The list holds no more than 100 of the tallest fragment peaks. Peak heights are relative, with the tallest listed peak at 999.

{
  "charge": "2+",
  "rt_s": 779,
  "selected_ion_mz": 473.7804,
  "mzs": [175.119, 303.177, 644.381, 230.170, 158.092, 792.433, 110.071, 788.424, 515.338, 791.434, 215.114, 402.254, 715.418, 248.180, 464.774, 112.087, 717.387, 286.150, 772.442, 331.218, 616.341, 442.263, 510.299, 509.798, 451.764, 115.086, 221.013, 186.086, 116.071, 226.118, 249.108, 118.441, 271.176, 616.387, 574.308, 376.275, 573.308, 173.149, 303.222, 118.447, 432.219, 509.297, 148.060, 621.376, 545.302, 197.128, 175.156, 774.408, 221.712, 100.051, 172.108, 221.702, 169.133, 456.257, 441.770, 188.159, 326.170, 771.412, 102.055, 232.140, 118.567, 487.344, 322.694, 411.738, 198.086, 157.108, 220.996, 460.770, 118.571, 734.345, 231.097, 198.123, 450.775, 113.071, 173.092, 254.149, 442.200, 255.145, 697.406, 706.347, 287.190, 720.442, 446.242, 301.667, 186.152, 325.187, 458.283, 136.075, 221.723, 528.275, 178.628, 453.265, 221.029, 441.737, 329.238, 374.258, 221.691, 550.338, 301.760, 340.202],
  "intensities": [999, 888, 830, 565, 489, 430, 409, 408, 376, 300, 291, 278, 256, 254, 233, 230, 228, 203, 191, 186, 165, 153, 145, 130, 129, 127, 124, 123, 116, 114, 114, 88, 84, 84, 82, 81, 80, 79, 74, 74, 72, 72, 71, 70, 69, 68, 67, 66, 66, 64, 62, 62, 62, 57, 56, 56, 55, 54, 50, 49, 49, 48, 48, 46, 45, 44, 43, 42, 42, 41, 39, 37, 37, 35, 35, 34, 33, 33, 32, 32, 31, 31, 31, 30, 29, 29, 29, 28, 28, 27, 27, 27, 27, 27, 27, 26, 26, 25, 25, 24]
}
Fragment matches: 102.055 [imm. E], 112.087 [imm. R-NH3], 157.108 [y1-H2O], 158.092 [y1-NH3], 175.119 [y1], 215.114 [y2-NH3], 230.170 [whole tag], 232.140 [y2], 286.150 [y3-NH3], 303.177 [y3], 303.222 [a1], 331.218 [b1], 374.258 [a2], 402.254 [b2], 432.219 [y4], 464.774 [prec-H2O^2], 487.344 [a3], 515.338 [b3], 528.275 [y5-NH3], 545.302 [y5], 616.341 [y6], 616.387 [a4], 644.381 [b4], 697.406 [b5-H2O], 715.418 [b5], 772.442 [b6]
Peptide call: [TMT6plex]-TALEAGR
How sure: secure, 99%
Mods: a TMT 6/10/11-plex tag on the N-terminus; Formula: C37[13C]4H72N11[15N]O13; Bond coverage: 6 of 6; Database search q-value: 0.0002; Protein's organism: Oceanidesulfovibrio marinus

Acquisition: Sample: Oceanidesulfovibrio marinus. Recorded for this sample: run type: fraction series; strain: CS1; material: cells. Digest: trypsin. Run on Q Exactive Plus, fragmented with HCD.